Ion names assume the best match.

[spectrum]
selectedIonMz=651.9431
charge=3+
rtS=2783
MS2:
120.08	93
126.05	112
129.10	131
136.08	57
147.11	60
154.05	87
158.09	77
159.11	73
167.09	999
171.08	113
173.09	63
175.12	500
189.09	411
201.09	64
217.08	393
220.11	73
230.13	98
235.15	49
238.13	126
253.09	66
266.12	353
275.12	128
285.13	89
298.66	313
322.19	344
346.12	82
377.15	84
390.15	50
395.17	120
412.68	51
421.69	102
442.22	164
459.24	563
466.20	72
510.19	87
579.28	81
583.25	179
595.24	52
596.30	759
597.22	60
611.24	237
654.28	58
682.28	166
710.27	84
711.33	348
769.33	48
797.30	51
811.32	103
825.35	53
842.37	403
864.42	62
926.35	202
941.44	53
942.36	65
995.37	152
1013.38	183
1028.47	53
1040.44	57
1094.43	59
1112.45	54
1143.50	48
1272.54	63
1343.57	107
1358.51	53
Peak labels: 120.08 = immonium F, 158.09 = y_1-17, 173.09 = int EA-28, 175.12 = y_1, 189.09 = a_2, 201.09 = int EA, 217.08 = b_2, 230.13 = y_3^2, 238.13 = int AH(+57.02)-28, 253.09 = int DH, 266.12 = int AH(+57.02), 275.12 = int HH, 285.13 = int HF, 298.66 = y_4^2, 322.19 = y_2, 346.12 = b_3, 377.15 = int EAH(+57.02)-18, 390.15 = int DHH, 395.17 = int EAH(+57.02), 412.68 = y_6-18^2, 421.69 = y_6^2, 442.22 = y_3-17, 459.24 = y_3, 466.20 = int EAH(+57.02)A, 510.19 = int H(+57.02)AED, 579.28 = y_4-17, 583.25 = a_5, 596.30 = y_4, 611.24 = b_5, 654.28 = a_6, 682.28 = b_6, 711.33 = y_5, 769.33 = y_12^2, 811.32 = b_7, 825.35 = y_6-17, 842.37 = y_6, 926.35 = b_8, 941.44 = y_7, 995.37 = b_9-18, 1013.38 = b_9, 1028.47 = y_8, 1094.43 = b_10-18, 1112.45 = b_10, 1143.50 = y_9, 1272.54 = y_10, 1343.57 = y_11, 1358.51 = b_12
Proposed peptide: SEEAH(+57.02)AEDSVMDHHFR (90%)
PTMs: carbamidomethylation on H5
Molecular formula: C80H116N26O30S
Calculated mass: 1952.8071 Da
Protein: SERPINE1 mRNA-binding protein 1 (SERBP1, Q8NC51)
Location: 330-345
Observed mass: 1952.807 Da

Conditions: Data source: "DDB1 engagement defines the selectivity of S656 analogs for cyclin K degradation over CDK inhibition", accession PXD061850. The material is from Homo sapiens. Sample conditions: strain: OCI-AML5; material: cells. Cleavage enzyme: trypsin. Acquisition details: instrument Q Exactive HF, fragmentation HCD.